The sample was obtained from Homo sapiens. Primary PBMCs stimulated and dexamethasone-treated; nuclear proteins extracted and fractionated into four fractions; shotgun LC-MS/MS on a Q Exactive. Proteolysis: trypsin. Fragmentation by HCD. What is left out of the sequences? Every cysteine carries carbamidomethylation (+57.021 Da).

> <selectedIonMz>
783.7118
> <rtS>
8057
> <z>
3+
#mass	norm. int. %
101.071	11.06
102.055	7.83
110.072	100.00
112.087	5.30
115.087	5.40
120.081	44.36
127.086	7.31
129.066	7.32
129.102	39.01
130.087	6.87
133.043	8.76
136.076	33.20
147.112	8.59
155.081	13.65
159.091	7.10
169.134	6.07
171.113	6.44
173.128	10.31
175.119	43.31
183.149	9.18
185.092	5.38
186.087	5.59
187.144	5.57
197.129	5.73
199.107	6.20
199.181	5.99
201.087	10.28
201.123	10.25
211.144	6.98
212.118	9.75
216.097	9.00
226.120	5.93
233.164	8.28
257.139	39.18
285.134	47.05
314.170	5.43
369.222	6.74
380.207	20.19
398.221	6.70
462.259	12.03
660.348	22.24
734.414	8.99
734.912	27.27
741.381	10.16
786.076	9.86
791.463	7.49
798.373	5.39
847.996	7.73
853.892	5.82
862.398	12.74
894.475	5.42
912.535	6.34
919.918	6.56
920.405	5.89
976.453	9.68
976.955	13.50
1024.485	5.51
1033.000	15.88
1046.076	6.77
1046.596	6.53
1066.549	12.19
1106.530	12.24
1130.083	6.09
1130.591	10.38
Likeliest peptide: HFILDECDKMLEQLDMRR
Assignment confidence: very likely, 90%
Also possible: -
PTMs: only the fixed ones; Molecular formula: C99H161N29O31S3; Protein match: Spliceosome RNA helicase DDX39B (DDX39B, Q13838); Protein positions: 192-209; Taxon: Homo sapiens; Measured neutral mass: 2348.114 Da
Peak assignments:
101.07	imm(Q)
102.06	imm(E)
110.07	imm(H)
112.09	imm(R-NH3)
120.08	imm(F)
133.04	imm(C(cam))
175.12	y(1)
257.14	a(2)
285.13	b(2)
380.21	b(3)-H2O
398.22	b(3)
462.26	y(3)
660.35	y(10)^2
853.89	y(13)-NH3^2
862.40	y(13)^2
919.92	y(14)^2
976.45	y(15)^2
976.96	y(15)^2 isotope
1024.49	y(16)-NH3^2
1033.00	y(16)^2
1106.53	y(17)^2